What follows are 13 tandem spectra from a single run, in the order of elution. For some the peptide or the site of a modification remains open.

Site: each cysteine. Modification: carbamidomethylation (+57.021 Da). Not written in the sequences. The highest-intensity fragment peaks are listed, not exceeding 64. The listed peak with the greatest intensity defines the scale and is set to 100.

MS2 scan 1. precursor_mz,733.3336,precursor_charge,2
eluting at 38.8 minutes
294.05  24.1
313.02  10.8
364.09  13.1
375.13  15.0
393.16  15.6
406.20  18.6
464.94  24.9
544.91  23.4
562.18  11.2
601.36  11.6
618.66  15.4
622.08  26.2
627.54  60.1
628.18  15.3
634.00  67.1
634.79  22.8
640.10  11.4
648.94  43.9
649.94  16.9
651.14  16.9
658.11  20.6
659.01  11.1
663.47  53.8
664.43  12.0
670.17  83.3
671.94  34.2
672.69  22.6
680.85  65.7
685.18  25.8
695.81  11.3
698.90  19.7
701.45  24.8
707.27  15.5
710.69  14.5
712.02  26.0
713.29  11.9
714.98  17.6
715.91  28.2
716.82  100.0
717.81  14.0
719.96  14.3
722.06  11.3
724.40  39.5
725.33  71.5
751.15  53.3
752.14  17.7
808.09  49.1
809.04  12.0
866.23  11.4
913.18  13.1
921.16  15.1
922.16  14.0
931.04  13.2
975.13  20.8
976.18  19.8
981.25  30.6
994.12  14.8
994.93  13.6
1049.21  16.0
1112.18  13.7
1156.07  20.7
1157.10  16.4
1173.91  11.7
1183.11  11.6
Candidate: SAVDTALADSECAR
Probability correct: 90%
Next best: none found
Elemental formula: C57H96N18O25S
Explained intensity: 15%
Measured neutral mass: 1464.653 Da
Identified fragments:
- 406.20: y3
- 622.08: y5
- 808.09: y7
- 921.16: y8
- 544.91: b6
- 658.11: b7
- 640.10: b7-H2O
- 913.18: b10-H2O
- 724.40: precursor-H2O^2
- 659.01: b7+i
- 809.04: y7+i

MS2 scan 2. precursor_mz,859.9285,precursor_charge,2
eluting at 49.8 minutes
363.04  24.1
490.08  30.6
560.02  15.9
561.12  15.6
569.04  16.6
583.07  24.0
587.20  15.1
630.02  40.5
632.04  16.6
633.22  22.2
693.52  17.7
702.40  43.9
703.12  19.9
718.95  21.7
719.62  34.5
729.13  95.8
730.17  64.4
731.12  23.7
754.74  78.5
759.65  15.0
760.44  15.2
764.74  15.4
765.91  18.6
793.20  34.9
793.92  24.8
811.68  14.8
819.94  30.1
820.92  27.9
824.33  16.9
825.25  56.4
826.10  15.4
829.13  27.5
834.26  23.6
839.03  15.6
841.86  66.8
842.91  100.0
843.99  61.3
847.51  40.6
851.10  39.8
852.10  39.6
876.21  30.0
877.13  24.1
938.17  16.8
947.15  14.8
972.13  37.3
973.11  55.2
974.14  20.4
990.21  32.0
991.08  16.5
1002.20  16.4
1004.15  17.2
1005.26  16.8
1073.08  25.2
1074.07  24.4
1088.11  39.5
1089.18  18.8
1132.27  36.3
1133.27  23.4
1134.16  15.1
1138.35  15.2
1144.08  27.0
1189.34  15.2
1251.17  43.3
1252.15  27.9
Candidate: EWTGIQQFPAATQNK
Probability correct: 99%
Next best: none found
Elemental formula: C77H115N21O24
Explained intensity: 20%
Measured neutral mass: 1717.842 Da
Identified fragments:
- 490.08: y4
- 561.12: y5
- 632.04: y6
- 729.13: y7
- 876.21: y8
- 1004.15: y9
- 1132.27: y10
- 702.40: y13^2
- 587.20: b5
- 990.21: b8
- 569.04: b5-H2O
- 991.08: b8+i
- 1133.27: y10+i

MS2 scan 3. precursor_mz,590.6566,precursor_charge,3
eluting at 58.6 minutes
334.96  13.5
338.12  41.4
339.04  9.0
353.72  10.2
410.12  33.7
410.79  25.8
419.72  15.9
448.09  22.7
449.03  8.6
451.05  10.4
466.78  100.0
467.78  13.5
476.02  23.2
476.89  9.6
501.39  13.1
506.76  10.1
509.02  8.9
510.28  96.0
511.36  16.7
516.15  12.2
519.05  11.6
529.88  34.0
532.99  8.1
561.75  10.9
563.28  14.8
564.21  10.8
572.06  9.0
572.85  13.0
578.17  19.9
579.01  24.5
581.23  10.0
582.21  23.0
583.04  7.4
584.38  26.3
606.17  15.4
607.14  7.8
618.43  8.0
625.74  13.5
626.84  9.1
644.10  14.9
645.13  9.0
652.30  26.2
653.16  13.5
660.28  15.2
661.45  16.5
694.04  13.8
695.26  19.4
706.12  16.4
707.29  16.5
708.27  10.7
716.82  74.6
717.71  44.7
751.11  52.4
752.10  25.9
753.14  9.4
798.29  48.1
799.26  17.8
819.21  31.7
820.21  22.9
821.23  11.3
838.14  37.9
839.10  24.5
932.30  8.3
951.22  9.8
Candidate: HIENVLILSGDQLYR
Probability correct: 99%
Next best: none found
Elemental formula: C79H128N22O24
Explained intensity: 52%
Measured neutral mass: 1768.948 Da
Identified fragments:
- 338.12: y2
- 451.05: y3
- 579.01: y4
- 694.04: y5
- 751.11: y6
- 838.14: y7
- 419.72: y7^2
- 951.22: y8
- 706.12: b6
- 353.72: b6^2
- 819.21: b7
- 410.12: b7^2
- 932.30: b8
- 466.78: b8^2
- 510.28: b9^2
- 660.28: b12^2
- 716.82: b13^2
- 798.29: b14^2
- 476.02: y8^2 or b4-H2O
- 752.10: y6+i
- 839.10: y7+i

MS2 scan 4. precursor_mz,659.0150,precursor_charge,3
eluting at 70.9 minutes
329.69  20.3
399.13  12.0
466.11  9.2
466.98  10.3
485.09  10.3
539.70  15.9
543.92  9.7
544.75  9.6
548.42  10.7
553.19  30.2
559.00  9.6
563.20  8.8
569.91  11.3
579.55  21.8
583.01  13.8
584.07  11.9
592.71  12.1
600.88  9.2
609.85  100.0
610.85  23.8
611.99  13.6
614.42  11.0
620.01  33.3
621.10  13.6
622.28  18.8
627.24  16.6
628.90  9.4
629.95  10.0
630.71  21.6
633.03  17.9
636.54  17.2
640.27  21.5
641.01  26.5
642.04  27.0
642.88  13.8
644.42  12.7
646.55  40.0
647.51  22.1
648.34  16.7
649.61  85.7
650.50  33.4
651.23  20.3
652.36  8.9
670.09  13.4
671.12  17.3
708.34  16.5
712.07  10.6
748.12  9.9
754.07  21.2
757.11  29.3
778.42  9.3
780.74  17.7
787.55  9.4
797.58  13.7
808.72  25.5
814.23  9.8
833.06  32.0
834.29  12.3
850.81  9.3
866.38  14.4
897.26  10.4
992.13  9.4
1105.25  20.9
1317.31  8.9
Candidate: IWVYNGDADAIVPLTATR
Probability correct: 90%
Next best: none found
Elemental formula: C90H139N23O27
Explained intensity: 14%
Measured neutral mass: 1974.023 Da
Identified fragments:
- 622.28: y12^2
- 399.13: b3
- 553.19: b10^2
- 609.85: b11^2
- 850.81: b16^2

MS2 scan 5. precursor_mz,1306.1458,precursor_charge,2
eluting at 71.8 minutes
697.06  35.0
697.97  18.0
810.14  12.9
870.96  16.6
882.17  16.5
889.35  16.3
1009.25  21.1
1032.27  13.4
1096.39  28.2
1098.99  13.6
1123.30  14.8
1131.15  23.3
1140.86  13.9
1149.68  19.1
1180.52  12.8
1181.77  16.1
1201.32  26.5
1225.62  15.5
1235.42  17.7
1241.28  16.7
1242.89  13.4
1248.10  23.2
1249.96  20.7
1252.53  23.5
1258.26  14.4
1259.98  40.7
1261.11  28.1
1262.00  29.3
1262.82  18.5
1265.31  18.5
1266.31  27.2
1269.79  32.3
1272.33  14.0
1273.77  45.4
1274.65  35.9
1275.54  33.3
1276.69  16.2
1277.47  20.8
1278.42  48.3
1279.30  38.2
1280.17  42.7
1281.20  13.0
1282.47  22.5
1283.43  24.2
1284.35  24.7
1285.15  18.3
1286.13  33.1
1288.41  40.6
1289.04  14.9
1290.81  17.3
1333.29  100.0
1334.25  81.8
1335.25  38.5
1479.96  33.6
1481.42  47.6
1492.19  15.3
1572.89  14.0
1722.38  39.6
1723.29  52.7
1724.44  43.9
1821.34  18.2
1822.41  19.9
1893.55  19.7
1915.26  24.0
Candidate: M(+15.99)TGADGGLAVNQFPLNQAISSYGVGK
Probability correct: 90%
Next best: none found
Elemental formula: C113H179N31O38S
Explained intensity: 24%
Measured neutral mass: 2610.277 Da
Identified fragments:
- 697.06: y7
- 810.14: y8
- 1009.25: y10
- 1123.30: y11
- 1333.29: y13
- 889.35: b10
- 1131.15: b12
- 1278.42: b13
- 697.97: y7+i
- 1279.30: b13+i
- 1334.25: y13+i

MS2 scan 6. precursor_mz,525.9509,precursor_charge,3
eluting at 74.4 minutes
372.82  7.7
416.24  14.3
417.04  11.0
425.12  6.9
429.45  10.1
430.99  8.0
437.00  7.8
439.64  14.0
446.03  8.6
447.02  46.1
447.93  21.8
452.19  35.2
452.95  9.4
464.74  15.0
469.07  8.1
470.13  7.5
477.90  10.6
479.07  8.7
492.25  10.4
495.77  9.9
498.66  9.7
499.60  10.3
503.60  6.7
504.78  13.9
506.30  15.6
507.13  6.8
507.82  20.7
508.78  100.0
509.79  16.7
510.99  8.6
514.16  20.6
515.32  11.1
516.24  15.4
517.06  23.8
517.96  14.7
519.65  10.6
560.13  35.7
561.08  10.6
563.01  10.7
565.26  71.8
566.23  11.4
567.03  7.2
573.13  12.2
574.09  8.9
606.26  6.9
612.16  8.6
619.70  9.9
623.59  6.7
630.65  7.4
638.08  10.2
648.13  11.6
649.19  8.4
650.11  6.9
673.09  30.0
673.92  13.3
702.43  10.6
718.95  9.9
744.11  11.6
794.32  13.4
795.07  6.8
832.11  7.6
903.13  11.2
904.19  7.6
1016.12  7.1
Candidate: GDQYAIALALLDQGK
Probability correct: 99%
Next best: none found
Elemental formula: C70H114N18O23
Explained intensity: 49%
Measured neutral mass: 1574.831 Da
Identified fragments:
- 447.02: y4
- 560.13: y5
- 673.09: y6
- 744.11: y7
- 372.82: y7^2
- 464.74: y9^2
- 638.08: y12^2
- 702.43: y13^2
- 648.13: b6
- 832.11: b8
- 903.13: b9
- 452.19: b9^2
- 508.78: b10^2
- 565.26: b11^2
- 446.03: b4-H2O
- 517.06: b5-H2O
- 561.08: y5+i
- 673.92: y6+i
- 904.19: b9+i

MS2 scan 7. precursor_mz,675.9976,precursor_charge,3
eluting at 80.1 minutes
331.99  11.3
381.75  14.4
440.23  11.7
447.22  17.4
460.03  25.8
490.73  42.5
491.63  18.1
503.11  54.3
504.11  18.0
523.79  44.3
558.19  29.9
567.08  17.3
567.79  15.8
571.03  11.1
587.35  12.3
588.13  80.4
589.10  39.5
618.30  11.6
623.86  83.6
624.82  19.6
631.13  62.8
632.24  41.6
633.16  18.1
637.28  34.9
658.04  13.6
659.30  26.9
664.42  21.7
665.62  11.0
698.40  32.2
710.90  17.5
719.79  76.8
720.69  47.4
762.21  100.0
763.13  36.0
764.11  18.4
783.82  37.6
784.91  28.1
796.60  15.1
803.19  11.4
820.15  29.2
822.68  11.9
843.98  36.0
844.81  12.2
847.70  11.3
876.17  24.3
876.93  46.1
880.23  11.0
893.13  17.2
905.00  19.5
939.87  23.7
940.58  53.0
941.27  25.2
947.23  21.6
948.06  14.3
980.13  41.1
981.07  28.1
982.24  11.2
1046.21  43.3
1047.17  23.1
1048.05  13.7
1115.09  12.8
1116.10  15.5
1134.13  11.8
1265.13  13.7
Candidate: AFLQQPDFVSMMQDIQK
Probability correct: 99%
Next best: none found
Elemental formula: C90H140N22O27S2
Explained intensity: 55%
Measured neutral mass: 2024.971 Da
Identified fragments:
- 503.11: y4
- 631.13: y5
- 762.21: y6
- 381.75: y6^2
- 893.13: y7
- 447.22: y7^2
- 490.73: y8^2
- 719.79: y12^2
- 783.82: y13^2
- 847.70: y14^2
- 331.99: b3
- 460.03: b4
- 588.13: b5
- 947.23: b8
- 523.79: b9^2
- 567.08: b10^2
- 698.40: b12^2
- 820.15: b14^2
- 940.58: b16^2
- 558.19: b10-H2O^2
- 623.86: b11-H2O^2
- 876.17: b15^2 or y7-NH3
- 504.11: y4+i
- 589.10: b5+i
- 763.13: y6+i
- 948.06: b8+i

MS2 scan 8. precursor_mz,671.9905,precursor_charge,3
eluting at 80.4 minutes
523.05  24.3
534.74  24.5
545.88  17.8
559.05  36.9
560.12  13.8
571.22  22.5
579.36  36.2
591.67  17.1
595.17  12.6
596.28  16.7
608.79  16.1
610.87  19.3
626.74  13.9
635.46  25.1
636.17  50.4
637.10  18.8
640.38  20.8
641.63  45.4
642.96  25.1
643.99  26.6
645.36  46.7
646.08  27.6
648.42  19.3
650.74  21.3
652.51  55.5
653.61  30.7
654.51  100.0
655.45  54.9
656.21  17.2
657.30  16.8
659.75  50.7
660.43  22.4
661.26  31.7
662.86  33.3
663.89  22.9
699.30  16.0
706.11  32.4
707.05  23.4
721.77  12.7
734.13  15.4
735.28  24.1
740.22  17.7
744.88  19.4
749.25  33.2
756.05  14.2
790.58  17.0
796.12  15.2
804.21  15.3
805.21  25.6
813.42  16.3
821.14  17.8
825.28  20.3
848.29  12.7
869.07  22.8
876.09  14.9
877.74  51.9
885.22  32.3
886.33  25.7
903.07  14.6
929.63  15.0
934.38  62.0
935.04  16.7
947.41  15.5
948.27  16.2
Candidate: DEFENNSASSQVFWLLK
Probability correct: 90%
Next best: none found
Elemental formula: C91H132N22O30
Explained intensity: 22%
Measured neutral mass: 2012.950 Da
Identified fragments:
- 559.05: y4
- 706.11: y5
- 805.21: y6
- 885.22: y15^2
- 654.51: b12^2
- 821.14: b14^2
- 877.74: b15^2
- 934.38: b16^2
- 560.12: y4+i

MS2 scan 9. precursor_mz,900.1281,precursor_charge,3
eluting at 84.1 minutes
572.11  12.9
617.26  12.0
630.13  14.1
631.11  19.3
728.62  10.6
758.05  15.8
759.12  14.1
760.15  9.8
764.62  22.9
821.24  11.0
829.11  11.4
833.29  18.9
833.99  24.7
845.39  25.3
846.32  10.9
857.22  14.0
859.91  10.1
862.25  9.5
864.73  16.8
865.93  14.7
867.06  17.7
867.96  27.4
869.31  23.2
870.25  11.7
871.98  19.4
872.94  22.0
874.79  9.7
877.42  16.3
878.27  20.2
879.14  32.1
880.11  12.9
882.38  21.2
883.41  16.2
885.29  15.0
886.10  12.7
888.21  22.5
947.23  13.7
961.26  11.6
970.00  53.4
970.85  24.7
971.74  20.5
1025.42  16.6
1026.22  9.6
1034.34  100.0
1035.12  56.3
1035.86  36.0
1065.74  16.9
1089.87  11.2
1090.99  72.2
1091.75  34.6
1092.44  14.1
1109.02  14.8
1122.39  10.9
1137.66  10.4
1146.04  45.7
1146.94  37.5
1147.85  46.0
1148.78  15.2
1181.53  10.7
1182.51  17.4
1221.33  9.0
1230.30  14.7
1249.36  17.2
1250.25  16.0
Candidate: VTGM(+15.99)LLEMDQTEVLHLLESPDALK
Probability correct: 90%
Next best: none found
Elemental formula: C117H196N28O40S2
Explained intensity: 26%
Measured neutral mass: 2697.362 Da
Identified fragments:
- 630.13: y6
- 1122.39: y10
- 970.00: y17^2
- 1034.34: y18^2
- 1090.99: y19^2
- 1147.85: y20^2
- 1249.36: y22^2
- 631.11: b6
- 857.22: b15^2

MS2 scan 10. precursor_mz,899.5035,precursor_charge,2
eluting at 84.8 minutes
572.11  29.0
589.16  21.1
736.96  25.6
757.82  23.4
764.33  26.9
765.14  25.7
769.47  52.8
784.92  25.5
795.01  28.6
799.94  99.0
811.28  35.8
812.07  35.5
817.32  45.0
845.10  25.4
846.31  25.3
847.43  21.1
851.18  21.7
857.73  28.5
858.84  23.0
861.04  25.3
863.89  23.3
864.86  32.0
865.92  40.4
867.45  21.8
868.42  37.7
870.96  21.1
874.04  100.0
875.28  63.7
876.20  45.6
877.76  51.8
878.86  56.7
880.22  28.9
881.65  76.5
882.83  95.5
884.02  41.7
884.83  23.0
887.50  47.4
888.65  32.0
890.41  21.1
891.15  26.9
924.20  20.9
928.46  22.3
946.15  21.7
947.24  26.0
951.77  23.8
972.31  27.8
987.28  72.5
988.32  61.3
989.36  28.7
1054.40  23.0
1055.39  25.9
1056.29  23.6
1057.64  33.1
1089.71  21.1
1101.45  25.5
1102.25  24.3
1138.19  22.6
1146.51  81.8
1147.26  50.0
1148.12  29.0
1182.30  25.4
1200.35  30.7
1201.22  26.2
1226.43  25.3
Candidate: AQLGDLNVLGDITLLDK
Probability correct: 90%
Next best: none found
Elemental formula: C79H136N20O27
Explained intensity: 23%
Measured neutral mass: 1796.992 Da
Identified fragments:
- 589.16: y5
- 817.32: y7
- 874.04: y8
- 987.28: y9
- 1200.35: y11
- 799.94: y15^2
- 863.89: y16^2
- 811.28: b8
- 924.20: b9
- 572.11: y5-NH3
- 890.41: precursor-H2O^2
- 1201.22: y11+i

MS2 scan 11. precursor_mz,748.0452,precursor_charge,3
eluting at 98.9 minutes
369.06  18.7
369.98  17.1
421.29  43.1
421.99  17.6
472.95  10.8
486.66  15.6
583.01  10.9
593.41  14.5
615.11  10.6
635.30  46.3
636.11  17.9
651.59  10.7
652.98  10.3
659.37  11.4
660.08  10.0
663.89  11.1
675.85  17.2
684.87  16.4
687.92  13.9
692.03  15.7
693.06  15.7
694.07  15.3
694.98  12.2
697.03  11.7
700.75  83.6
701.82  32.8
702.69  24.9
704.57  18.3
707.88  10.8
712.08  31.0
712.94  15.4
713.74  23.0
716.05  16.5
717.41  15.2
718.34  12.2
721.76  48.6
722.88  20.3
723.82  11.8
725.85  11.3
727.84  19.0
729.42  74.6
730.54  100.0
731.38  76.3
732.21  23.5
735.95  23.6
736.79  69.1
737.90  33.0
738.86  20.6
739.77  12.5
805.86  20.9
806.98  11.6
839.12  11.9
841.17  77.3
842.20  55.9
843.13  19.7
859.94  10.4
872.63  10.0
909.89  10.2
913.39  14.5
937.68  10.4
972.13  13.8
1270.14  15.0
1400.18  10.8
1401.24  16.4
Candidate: AKLLEHFTAMKEMFM(+15.99)ATAR
Probability correct: 45%
Next best: ESPGGPWQFIGLMPLFDPPR as its M+1 isotope, probability 15%; AKLLEHFTAMKEM(+15.99)FMATAR, probability 5%
Measured neutral mass: 2241.114 Da
Identified fragments, taking the likeliest candidate:
- 712.08: y6
- 700.75: b12^2
- 913.39: b15^2
- 712.94: y6+i

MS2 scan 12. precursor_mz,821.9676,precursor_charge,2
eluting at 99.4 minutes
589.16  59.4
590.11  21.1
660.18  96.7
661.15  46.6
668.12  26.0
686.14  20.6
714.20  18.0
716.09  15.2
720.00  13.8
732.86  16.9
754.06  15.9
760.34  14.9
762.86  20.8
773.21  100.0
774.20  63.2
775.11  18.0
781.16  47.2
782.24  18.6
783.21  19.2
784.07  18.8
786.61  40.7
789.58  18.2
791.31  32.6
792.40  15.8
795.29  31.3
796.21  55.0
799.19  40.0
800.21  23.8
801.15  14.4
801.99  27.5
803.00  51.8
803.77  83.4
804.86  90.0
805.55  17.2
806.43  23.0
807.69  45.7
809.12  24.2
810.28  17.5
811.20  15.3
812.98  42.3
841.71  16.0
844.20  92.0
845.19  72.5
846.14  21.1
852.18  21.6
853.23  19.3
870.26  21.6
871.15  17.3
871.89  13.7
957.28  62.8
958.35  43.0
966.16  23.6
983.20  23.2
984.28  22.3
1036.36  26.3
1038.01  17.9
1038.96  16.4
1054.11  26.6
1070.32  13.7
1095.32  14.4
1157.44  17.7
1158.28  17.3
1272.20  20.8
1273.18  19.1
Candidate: VGTLDSLLALADDLVK
Probability correct: 99%
Next best: none found
Elemental formula: C73H127N17O25
Explained intensity: 42%
Measured neutral mass: 1641.921 Da
Identified fragments:
- 589.16: y5
- 660.18: y6
- 773.21: y7
- 844.20: y8
- 957.28: y9
- 1070.32: y10
- 1157.44: y11
- 686.14: b7
- 799.19: b8
- 870.26: b9
- 983.20: b10
- 668.12: b7-H2O
- 852.18: b9-H2O
- 1036.36: b11-H2O
- 812.98: precursor-H2O^2
- 590.11: y5+i
- 661.15: y6+i
- 774.20: y7+i
- 800.21: b8+i
- 958.35: y9+i

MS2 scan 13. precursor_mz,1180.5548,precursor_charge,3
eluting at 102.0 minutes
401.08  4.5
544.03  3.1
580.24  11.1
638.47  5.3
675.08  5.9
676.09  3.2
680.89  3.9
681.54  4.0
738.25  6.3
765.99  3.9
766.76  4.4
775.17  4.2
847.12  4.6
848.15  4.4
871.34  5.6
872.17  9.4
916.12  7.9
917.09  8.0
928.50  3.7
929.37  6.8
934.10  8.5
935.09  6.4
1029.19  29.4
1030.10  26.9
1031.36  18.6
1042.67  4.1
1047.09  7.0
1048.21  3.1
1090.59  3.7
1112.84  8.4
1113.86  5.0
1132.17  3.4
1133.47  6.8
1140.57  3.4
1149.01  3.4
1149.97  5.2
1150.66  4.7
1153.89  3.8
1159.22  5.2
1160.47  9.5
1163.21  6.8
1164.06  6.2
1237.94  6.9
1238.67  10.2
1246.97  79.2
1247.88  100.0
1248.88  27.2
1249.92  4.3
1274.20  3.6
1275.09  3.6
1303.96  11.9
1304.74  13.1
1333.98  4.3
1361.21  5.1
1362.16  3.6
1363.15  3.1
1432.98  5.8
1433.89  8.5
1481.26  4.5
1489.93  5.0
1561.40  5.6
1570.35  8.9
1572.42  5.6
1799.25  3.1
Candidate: (-17.03)-QSLSYLDGSLPGDYGFDPLGLSDPEGTGGFIEPR
Probability correct: 90%
Next best: none found
Elemental formula: C159H231N37O55
Explained intensity: 28%
Measured neutral mass: 3538.643 Da
Identified fragments:
- 401.08: y3
- 580.24: y11^2
- 681.54: y13^2
- 871.34: y17^2
- 1031.36: y20^2
- 1112.84: y21^2
- 1246.97: y24^2
- 1489.93: y29^2
- 1133.47: b22^2
- 1570.35: b31^2
- 1561.40: b31-H2O^2
- 1303.96: y25^2 or b25^2

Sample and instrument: The proteins had been digested by trypsin. Fragmentation was done with CID. MS2 resolution: low (0.5 m/z tolerance).